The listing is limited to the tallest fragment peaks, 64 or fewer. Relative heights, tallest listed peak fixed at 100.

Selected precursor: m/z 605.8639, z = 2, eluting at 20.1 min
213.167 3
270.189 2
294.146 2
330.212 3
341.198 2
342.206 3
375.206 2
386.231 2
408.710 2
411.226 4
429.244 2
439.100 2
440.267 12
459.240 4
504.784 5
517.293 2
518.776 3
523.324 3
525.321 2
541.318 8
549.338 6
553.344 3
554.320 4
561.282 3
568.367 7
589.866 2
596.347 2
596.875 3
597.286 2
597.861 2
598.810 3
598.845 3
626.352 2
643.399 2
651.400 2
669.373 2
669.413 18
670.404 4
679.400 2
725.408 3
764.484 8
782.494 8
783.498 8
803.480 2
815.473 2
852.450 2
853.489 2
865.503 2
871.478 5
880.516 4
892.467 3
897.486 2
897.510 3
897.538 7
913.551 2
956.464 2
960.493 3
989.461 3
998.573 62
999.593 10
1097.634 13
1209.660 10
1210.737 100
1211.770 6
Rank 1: LVTDLTKVH[+57.0215]K
Conf.: moderate, 70%
Other candidates: n/a
Peak annotations: y2 341.198, b7++ 386.231, b4-H2O 411.226, b4 429.244, y3 440.267, y4 568.367, y5-H2O 651.400, y5 669.413, y6-H2O 764.484, y6 782.494, y6 isotope 783.498, b8-NH3 853.489, y7 897.510, y8 998.573, y9 1097.634

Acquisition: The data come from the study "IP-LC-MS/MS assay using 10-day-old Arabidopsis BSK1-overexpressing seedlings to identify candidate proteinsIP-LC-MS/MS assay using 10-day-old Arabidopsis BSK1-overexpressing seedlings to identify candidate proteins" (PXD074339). Sample: Arabidopsis thaliana. Experimental condition: material: seedlings; time: 10 days; extract: anti-GFP immunoprecipitation. Digestion of the proteins employed trypsin. Fragmentation by CID; spectra measured on timsTOF Pro.